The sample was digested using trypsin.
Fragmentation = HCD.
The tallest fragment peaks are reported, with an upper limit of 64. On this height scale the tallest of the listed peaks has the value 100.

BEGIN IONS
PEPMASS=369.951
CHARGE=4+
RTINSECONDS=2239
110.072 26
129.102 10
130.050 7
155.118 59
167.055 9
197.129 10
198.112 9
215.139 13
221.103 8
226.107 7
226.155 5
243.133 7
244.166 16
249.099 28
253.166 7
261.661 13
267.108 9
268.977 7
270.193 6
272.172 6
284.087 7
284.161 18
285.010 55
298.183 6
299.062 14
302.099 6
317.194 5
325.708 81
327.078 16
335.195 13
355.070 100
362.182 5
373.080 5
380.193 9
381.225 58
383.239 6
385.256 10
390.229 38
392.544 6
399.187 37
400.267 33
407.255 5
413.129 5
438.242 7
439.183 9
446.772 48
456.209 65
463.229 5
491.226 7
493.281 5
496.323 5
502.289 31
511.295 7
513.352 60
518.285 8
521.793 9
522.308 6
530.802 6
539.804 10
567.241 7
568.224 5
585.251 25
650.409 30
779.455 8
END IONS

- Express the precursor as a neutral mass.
  Multiplying (m/z − 1.00728) by 4 gives a neutral mass of 1475.775 Da.

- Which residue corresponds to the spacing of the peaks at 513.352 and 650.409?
  The gap equals 137.057 and corresponds to histidine (H), which has a residue mass of 137.059.

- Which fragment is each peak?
  y_5^2 325.708 | b_4 456.209 | y_4 513.352 | y_6-H2O^2 381.225 | y_7^2 446.772 | y_6^2 390.229 | b_3 399.187 | y_3 400.267 | y_8-H2O^2 502.289 | y_5 650.409 | int EH-H2O 249.099 | imm. H 110.072 | b_5 585.251 | y_2 244.166 | int EL-CO 215.139 | y_9^2 539.804 | y_1-H2O 129.102 | int EH 267.108 | int LEH 380.193 | b_4-NH3 439.183 | y_6 779.455 | y_8^2 511.295 | b_5-H2O 567.241 | int EL 243.133 | y_7^3 298.183 | y_9-H2O^2 530.802 | int IR 270.193 | y_3-NH3 383.239 | y_5-NH3^2 317.194 | y_4-NH3 496.323 | int LEH-H2O 362.182 | y_2-H2O 226.155 | b_5-NH3 568.224

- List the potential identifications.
    [Acetyl]-LENGELEHIRPK (99%)

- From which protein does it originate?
  Platelet-activating factor acetylhydrolase IB subunit alpha1 (PAFAH1B3, Q15102), residues 84 to 95.

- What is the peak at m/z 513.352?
  Identity of m/z 513.352: y_4 - the last 4 residues (IRPK), charge 1+.